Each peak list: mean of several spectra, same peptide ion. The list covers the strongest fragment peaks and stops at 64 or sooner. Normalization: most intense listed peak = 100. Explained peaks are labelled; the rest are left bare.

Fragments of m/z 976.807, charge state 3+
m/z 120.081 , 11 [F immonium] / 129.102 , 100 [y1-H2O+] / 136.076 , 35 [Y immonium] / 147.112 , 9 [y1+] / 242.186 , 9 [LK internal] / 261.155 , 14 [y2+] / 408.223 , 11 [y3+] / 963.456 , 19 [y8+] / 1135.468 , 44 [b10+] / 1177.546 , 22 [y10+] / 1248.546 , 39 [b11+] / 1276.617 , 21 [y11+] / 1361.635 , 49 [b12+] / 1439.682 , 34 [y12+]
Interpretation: NLGRGYDDEDILKYVDVGATYYFNK
Match probability: 0.90
Mods: none
Backbone bonds with an ion: 10 of 24
Stretches of unproven order: N1-D10, D16-V17, G18-Y22

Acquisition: Derived from Escherichia coli. Fragmented by HCD.